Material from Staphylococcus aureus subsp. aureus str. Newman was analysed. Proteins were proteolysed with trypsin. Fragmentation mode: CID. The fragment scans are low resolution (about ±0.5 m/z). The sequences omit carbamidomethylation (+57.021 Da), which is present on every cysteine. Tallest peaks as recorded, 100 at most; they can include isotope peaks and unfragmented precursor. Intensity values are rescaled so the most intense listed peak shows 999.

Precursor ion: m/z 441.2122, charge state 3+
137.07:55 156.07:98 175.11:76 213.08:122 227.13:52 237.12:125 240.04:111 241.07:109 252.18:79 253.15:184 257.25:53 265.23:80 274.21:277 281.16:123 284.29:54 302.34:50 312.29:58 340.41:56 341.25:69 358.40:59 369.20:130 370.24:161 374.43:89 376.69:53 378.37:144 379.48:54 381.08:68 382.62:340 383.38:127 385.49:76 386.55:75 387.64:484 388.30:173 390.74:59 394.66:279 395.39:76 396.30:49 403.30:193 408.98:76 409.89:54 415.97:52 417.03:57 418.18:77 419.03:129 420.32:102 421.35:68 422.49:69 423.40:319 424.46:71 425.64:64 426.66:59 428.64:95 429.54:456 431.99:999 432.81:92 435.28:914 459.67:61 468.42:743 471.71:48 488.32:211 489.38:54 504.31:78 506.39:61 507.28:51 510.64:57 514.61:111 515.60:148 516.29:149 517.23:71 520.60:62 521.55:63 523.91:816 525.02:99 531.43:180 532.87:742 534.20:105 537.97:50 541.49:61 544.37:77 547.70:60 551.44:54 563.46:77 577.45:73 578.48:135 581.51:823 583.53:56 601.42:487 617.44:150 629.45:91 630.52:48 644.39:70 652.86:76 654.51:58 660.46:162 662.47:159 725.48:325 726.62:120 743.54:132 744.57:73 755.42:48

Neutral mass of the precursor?
The calculation (m/z − 1.00728) × 3 returns 1320.615 Da.

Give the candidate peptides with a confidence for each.
CPEFKEQEVR
Chance of being right: 0.99

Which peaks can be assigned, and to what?
274.21 y2 | 403.30 y3 | 531.43 y4 | 660.46 y5 | 468.42 y7++ | 532.87 y8++ | 581.51 y9++ | 662.47 b5 | 369.20 b3-H2O | 435.28 prec-H2O+++

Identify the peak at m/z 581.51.
mz=581.51; ion=y9++; description=the last 9 residues (PEFKEQEVR), charge 2+

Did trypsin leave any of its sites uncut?
It contains 1, located after K5.